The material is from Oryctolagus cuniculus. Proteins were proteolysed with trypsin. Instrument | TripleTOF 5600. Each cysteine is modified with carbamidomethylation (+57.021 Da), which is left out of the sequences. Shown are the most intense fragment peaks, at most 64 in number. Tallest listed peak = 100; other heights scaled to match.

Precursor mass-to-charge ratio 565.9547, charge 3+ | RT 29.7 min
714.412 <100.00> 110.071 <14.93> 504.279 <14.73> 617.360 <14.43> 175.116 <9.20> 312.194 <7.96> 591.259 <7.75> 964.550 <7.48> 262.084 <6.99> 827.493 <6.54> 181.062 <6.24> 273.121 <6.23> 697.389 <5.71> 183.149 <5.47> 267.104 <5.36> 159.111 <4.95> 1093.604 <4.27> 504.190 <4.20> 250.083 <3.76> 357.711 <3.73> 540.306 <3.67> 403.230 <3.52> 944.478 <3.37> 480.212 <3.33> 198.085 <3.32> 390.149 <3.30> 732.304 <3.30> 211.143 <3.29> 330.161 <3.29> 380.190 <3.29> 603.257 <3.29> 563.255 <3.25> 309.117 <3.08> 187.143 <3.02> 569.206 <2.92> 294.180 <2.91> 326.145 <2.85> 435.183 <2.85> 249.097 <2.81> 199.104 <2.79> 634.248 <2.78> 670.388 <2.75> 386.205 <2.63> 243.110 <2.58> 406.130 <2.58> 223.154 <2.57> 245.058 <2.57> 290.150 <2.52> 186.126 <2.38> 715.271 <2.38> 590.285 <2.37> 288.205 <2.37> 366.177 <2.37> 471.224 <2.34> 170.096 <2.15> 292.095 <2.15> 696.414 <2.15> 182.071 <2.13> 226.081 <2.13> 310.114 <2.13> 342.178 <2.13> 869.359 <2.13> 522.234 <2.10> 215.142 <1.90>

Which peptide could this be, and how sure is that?
NM[Oxidation]QNVEHIPLTLDR
How sure: 99%

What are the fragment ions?
714.412 -> y6, 110.071 -> immonium H, 504.279 -> y4, 617.360 -> y5, 175.116 -> y1, 312.194 -> int. PLT, 964.550 -> y8, 262.084 -> b2, 827.493 -> y7, 273.121 -> y2-NH3, 697.389 -> y6-NH3, 183.149 -> int. IP-CO, 1093.604 -> y9, 504.190 -> b4, 357.711 -> y6 2+, 540.306 -> int. PLTLD, 403.230 -> y3, 390.149 -> b3, 732.304 -> b6, 211.143 -> int. IP, 603.257 -> b5, 294.180 -> int. PLT-H2O, 326.145 -> b3-CH4SO, 435.183 -> b7 2+, 386.205 -> y3-NH3, 243.110 -> int. QN, 245.058 -> b2-NH3, 290.150 -> y2, 715.271 -> b6-NH3, 366.177 -> int. VEH, 471.224 -> int. QNVE, 696.414 -> y6-H2O, 342.178 -> int. QNV, 869.359 -> b7

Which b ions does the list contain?
b2, b3, b4, b5, b6 and b7.

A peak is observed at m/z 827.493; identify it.
The peak at m/z 827.493 belongs to y7, i.e. the last 7 residues (IPLTLDR), charge 1+.

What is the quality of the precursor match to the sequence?
Since the calculated m/z is 565.9543, the error works out to +0.7 ppm.